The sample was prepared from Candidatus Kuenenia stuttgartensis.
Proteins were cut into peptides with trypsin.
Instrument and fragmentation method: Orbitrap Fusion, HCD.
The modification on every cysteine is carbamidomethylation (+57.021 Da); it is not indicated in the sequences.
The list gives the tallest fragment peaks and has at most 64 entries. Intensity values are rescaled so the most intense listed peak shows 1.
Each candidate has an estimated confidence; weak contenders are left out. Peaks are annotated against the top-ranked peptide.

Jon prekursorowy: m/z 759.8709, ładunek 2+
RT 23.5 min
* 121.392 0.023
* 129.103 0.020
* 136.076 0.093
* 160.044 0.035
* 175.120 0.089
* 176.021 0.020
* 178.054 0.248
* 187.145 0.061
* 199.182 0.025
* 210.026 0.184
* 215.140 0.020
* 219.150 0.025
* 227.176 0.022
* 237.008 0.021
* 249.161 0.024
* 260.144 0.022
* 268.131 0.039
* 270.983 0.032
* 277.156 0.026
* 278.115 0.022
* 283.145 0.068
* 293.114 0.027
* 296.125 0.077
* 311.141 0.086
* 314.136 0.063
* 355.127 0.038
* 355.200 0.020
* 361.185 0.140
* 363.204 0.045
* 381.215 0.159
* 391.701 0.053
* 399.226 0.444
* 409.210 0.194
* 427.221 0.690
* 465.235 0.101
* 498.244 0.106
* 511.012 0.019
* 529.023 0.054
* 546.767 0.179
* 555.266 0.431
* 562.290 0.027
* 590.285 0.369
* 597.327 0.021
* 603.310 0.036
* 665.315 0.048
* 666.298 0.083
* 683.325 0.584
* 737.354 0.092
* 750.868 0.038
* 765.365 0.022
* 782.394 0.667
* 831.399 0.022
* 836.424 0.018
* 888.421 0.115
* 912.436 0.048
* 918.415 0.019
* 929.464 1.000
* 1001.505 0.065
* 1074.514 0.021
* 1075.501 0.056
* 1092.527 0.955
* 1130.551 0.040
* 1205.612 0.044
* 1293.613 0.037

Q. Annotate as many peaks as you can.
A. y1 +R at 175.12; y3 +GE at 361.19; y4 +H at 498.24; y5 +G at 555.27; y6 +Q at 683.33; y7 +V at 782.39; y7^2+ at 391.70; y8 +F at 929.46; y8^2+ at 465.24; y9 +Y at 1092.53; y9^2+ at 546.77; y10 +I at 1205.61; y10^2+ at 603.31; b3 +[Gln->pyro-Glu]-QTT at 314.14; b4 +I at 427.22; b5 +Y at 590.29; b6 +F at 737.35; b7 +V at 836.42; y6-H2O at 665.32; y6-NH3 at 666.30; y7-NH3 at 765.37; y8-NH3 at 912.44; y9-H2O at 1074.51; y9-NH3 at 1075.50; b3-H2O at 296.13; b4-H2O at 409.21; a4 at 399.23; a5 at 562.29; p-H2O^2+ at 750.87; int(TI-CO) at 187.15; int(TI) at 215.14; int(IY-CO) at 249.16; int(IY) at 277.16; int(YF-CO) at 283.15; int(YF) at 311.14; immonium Y at 136.08

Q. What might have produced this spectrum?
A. [Gln->pyro-Glu]-QTTIYFVQGHGER
Confidence: very high

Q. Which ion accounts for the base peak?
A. The peak at m/z 929.464 belongs to y8, i.e. the last 8 residues (FVQGHGER), charge 1+.

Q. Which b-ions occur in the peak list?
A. b3, b4, b5, b6 and b7.